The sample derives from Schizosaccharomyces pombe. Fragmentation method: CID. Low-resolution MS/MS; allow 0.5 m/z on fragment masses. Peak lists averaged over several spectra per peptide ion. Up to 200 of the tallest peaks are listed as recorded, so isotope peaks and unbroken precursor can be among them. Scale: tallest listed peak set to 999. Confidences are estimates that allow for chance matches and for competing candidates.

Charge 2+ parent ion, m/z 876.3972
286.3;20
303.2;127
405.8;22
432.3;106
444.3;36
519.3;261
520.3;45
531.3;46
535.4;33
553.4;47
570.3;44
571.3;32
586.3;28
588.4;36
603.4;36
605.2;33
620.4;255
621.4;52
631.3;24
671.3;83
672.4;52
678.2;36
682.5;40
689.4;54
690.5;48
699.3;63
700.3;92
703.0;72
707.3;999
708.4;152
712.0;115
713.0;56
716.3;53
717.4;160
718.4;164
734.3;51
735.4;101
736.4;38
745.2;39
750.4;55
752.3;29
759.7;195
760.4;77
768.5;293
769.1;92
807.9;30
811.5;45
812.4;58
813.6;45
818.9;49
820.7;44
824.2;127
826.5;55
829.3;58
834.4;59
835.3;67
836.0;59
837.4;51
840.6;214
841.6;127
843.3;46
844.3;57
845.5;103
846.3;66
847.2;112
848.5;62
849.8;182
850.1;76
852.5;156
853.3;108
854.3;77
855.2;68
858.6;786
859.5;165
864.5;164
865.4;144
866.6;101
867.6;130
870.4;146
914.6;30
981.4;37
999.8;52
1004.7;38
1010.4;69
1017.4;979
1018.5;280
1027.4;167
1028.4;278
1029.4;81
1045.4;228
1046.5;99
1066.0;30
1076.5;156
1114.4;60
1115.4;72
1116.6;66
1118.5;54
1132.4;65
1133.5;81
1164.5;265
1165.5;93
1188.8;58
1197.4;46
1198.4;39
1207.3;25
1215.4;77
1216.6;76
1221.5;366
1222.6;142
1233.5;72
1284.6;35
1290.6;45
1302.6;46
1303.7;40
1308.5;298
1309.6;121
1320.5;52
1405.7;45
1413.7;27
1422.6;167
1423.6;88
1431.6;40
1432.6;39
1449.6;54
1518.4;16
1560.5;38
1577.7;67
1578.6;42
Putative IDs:
1) SEINSGFFYSTSEQR, 0.99
Modified residues: none
Elemental formula: C76H110N20O28
Calculated monoisotopic mass: 1750.7798 Da
Protein: T-complex protein 1 subunit zeta (cct6, O94515)
Taxon: Schizosaccharomyces pombe
Fragment ions:
m/z 303.2: y(2)
m/z 432.3: y(3)
m/z 519.3: y(4)
m/z 620.4: y(5)
m/z 707.3: y(6)
m/z 870.4: y(7)
m/z 1017.4: y(8)
m/z 1164.5: y(9)
m/z 1221.5: y(10)
m/z 1308.5: y(11)
m/z 1422.6: y(12)
m/z 712.0: y(12) 2+
m/z 768.5: y(13) 2+
m/z 444.3: b(4)
m/z 531.3: b(5)
m/z 735.4: b(7)
m/z 1045.4: b(9)
m/z 1132.4: b(10)
m/z 1233.5: b(11)
m/z 1320.5: b(12)
m/z 1449.6: b(13)
m/z 1577.7: b(14)
m/z 1290.6: y(11)-H2O
m/z 570.3: b(6)-H2O
m/z 1027.4: b(9)-H2O
m/z 1028.4: b(9)-NH3
m/z 1114.4: b(10)-H2O
m/z 1115.4: b(10)-NH3
m/z 1302.6: b(12)-H2O
m/z 1431.6: b(13)-H2O
m/z 867.6: precursor-H2O 2+
m/z 520.3: y(4) isotope
m/z 621.4: y(5) isotope
m/z 708.4: y(6) isotope
m/z 736.4: b(7) isotope
m/z 1018.5: y(8) isotope
m/z 1029.4: b(9)-NH3 isotope
m/z 1046.5: b(9) isotope
m/z 1165.5: y(9) isotope
m/z 1222.6: y(10) isotope
m/z 1303.7: b(12)-H2O isotope
m/z 1309.6: y(11) isotope
m/z 1423.6: y(12) isotope
m/z 1578.6: b(14) isotope